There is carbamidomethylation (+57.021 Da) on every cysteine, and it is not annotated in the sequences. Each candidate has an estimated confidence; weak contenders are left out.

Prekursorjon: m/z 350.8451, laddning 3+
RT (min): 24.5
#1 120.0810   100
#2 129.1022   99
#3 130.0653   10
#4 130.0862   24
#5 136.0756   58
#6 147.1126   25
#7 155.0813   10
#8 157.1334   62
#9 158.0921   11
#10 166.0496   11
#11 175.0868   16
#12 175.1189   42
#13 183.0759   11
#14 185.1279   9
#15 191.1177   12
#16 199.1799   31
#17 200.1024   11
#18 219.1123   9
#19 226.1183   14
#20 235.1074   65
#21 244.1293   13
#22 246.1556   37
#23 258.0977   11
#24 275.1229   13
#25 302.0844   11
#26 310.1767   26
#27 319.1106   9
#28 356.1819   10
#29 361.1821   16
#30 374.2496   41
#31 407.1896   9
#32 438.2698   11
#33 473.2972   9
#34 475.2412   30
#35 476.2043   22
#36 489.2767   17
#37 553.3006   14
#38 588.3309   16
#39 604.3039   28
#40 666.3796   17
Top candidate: ALDFDDARK
Probability correct: 0.99
Modifications: none
Formula: C45H71N13O16
Error: -0.7 ppm
Bond coverage: 5 of 8
Protein: Arsenate reductase (PMI1569, B4EY83)
Residues: 51-59
Residues whose order the peaks leave open: A1-L2, D3-F4, A7-R8
Peak assignments: 147.1126 y(1)+ | 374.2496 y(3)+ | 489.2767 y(4)+ | 604.3039 y(5)+ | 185.1279 b(2)+ | 129.1022 y(1)-H2O+ | 130.0862 y(1)-NH3+ | 157.1334 a(2)+ | 120.0810 imm(F)

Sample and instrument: The study's record names Candida albicans and Proteus mirabilis HI4320. The study asks why coinfection of enterocytes with Candida albicans and Proteus mirabilis causes more host cell damage than either microbe alone. For proteomics, P. mirabilis was grown in plain cell culture medium (KBM) or in Candida-conditioned KBM (CCM) for 5 h. Bacterial pellets (proteome) and supernatants (secretome) were analysed to compare hemolysin HpmA abundance. Experimental condition: strain: HI4320; medium: KBM cell culture medium; treatment: none (unconditioned medium); time: 5 h. Proteins were subjected to digestion with trypsin. The experiment used Q Exactive HF as its mass spectrometer.